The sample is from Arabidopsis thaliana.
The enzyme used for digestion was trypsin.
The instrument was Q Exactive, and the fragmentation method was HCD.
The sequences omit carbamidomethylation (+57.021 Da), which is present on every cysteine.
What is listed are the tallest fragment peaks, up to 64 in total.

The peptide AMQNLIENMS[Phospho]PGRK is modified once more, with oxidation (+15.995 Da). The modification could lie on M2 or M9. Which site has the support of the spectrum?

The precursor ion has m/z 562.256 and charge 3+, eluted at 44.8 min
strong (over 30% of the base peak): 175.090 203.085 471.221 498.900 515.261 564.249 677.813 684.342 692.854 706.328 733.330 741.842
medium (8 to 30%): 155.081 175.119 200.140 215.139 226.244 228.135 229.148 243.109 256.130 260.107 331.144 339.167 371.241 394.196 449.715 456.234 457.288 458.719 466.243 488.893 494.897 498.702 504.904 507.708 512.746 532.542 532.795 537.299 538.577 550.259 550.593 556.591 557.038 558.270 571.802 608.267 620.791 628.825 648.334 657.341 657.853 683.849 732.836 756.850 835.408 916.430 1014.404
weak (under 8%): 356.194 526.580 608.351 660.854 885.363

Assigned site M9: AMQNLIENM[Oxidation]S[Phospho]PGRK. Supporting ion data: b2+ at 203.085, y9++ at 564.249 and y11++ at 677.813. Fit: M9, not M2.

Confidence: confident, 99%
Assignments: y4+ 457.288, y4++ 229.148, y7+ 885.363, y8+ 1014.404, y8++ 507.708, y9++ 564.249, y10++ 620.791, y11++ 677.813, y12++ 741.842, y12+++ 494.897, y13+++ 538.577, b2+ 203.085, b3+ 331.144, b5+ 558.270, y7-H3PO4++ 394.196, y8-H3PO4+ 916.430, y8-H3PO4++ 458.719, y8-H2O++ 498.702, y9-H3PO4++ 515.261, y10-H3PO4++ 571.802, y11-H3PO4++ 628.825, y12-H3PO4++ 692.854, y12-H2O++ 732.836, y12-NH3++ 733.330, a2+ 175.090, int. PG 155.081, int. NL-CO 200.140, int. NL 228.135, int. QN 243.109, int. MQ 260.107, int. QNL 356.194